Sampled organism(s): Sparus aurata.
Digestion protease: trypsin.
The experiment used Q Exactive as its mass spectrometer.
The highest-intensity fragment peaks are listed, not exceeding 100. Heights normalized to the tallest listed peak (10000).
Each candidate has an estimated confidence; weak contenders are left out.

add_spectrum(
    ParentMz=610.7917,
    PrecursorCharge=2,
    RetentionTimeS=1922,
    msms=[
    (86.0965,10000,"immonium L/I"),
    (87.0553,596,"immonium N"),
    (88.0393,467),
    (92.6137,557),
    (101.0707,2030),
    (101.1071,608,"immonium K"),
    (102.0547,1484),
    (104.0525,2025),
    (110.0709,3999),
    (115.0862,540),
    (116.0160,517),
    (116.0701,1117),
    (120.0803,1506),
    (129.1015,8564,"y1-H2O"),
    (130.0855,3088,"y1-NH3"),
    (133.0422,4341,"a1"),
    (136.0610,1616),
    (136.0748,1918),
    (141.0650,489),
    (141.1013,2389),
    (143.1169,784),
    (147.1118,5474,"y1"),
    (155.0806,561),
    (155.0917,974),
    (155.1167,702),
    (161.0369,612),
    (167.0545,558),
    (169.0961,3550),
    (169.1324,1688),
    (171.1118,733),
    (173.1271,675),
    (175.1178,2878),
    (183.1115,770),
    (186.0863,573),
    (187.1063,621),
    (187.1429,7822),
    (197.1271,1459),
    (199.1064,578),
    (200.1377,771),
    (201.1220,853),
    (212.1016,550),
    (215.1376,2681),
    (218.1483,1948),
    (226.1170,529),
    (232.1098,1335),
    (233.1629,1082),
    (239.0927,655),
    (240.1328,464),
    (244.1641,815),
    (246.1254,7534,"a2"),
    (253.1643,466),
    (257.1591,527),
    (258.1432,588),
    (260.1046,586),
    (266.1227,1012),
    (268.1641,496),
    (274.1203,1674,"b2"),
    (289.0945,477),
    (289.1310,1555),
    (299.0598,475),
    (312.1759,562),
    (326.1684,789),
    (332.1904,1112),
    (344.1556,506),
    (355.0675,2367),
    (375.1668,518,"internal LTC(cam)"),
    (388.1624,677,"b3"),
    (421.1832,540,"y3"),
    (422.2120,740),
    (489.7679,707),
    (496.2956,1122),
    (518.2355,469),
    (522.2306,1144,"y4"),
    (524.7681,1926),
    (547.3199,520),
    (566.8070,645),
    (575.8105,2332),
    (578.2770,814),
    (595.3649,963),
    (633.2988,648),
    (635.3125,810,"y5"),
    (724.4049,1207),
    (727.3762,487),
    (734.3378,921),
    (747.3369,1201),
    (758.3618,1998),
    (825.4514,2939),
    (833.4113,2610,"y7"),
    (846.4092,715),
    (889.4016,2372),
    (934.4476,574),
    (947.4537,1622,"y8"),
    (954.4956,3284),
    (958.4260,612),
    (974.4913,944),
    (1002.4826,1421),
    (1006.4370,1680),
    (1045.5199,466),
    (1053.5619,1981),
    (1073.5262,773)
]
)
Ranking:
#1 C(cam)INPTLTC(cam)NK (99%)
Modifications: carbamidomethylation on C1 and carbamidomethylation on C8 | Mass error: -0.1 ppm | Cleavages seen: 6 of 9 | Order taken from the database: C1-I2, P4-T5, C8-N9